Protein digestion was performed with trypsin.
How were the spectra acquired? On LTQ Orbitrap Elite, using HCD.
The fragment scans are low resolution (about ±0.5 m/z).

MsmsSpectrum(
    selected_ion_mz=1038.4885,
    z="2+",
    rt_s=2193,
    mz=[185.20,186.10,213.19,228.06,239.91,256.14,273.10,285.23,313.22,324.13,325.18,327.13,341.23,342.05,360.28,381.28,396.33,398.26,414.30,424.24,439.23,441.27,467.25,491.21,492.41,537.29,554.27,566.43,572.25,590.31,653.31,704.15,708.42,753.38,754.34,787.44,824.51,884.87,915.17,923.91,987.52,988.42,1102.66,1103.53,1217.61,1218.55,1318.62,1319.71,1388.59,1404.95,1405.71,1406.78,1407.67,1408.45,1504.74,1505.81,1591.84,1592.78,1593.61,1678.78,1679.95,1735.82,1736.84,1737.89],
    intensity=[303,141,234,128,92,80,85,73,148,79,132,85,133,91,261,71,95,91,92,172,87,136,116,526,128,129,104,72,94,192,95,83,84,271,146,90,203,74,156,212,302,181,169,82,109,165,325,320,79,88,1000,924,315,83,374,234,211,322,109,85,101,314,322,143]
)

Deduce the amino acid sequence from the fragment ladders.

Converting the precursor at m/z 1038.4885 (2+) to neutral mass gives 2074.962 Da.

y ladder (C-terminus first), start = water + proton (19.018):
y ion 360.28: +341.26 = an open gap
y ion 491.21: +130.93 = M
y ion 590.31: +99.10 = V
y ion 753.38: +163.07 = Y
y ion 824.51: +71.13 = A
y ion 987.52: +163.01 = Y
y ion 1102.66: +115.14 = D
y ion 1217.61: +114.95 = D
y ion 1318.62: +101.01 = T
y ion 1405.71: +87.09 = S
y ion 1504.74: +99.03 = V
y ion 1591.84: +87.10 = S
y ion 1678.78: +86.94 = S
y ion 1735.82: +57.04 = G
Delta (MH+ - last y): 340.15 = an open gap

b ladder, starting at 1.007 for a proton, read from the N-terminus:
b2 213.19: +212.18 = a gap that fits D + P, or L/I + V (order open)
b3 341.23: +128.04 = K/Q
b4 398.26: +57.03 = G

These steps get as far as [212.18 Da](K/Q)GSSVSTDDYAYVM[341.26 Da], leaving the gaps open.

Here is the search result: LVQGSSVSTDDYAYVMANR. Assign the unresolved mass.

- LV: calculated 212.152, observed 212.18
- ANR: calculated 341.181, observed 341.26
The whole peptide comes to 2074.963 Da, against 2074.962 measured.

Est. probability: 99%
Identified fragments: 1405.71 y_12; 1406.78 y_12 M+1; 491.21 y_4; 1504.74 y_13; 1318.62 y_11; 1736.84 y_16 M+1; 1319.71 y_11 M+1; 1735.82 y_16; 185.20 a_2; 987.52 y_8; 753.38 y_6; 360.28 y_3; 213.19 b_2; 1505.81 y_13 M+1; 1591.84 y_14; 824.51 y_7; 590.31 y_5; 988.42 y_8 M+1; 1102.66 y_9; 313.22 a_3; 754.34 y_6 M+1; 341.23 b_3; 492.41 y_4 M+1; 467.25 b_5-H2O; 1217.61 y_10; 554.27 b_6-H2O; 1679.95 y_15 M+1; 398.26 b_4; 787.44 y_14-H2O^2; 1678.78 y_15; 1103.53 y_9 M+1; 324.13 b_3-NH3; 1388.59 y_12-NH3; 381.28 b_4-NH3